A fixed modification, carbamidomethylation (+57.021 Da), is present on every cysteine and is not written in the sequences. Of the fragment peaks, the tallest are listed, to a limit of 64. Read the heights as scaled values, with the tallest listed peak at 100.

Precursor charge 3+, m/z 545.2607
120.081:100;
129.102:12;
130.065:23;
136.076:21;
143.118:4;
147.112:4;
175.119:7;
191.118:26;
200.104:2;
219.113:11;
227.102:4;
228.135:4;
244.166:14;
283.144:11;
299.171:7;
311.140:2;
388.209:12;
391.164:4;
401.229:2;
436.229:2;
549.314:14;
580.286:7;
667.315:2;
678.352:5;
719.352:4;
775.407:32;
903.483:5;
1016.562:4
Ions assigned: [(120.081, "imm. F"), (136.076, "imm. Y"), (175.119, "y(1)"), (191.118, "internal FA-CO"), (219.113, "internal FA"), (227.102, "internal PE"), (228.135, "internal IN"), (283.144, "a(2)"), (311.140, "b(2)"), (388.209, "y(6) 2+"), (436.229, "y(3)"), (549.314, "y(4)"), (678.352, "y(5)"), (775.407, "y(6)")]
Candidate: YFATNFDPEINFR 0.99
Formula: C77H104N18O22; Error: +1.8 ppm; Bond coverage: 6 of 12; Protein match: Saccharopine dehydrogenase (PP_2928, Q88IS1); Location: 187-199; Protein's organism: Pseudomonas putida; Order not fixed by the main ion series: Y1-F2, A3-D7, N11-F12

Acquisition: Derived from Pseudomonas putida KT2440. Experimental condition: strain: PaW85 (KT2440 isogenic); material: whole cells; genotype: rluA deletion; medium: M9 glucose + casamino acids; time: mid-log phase. Protease used: trypsin. Analysis was carried out on LTQ Orbitrap XL.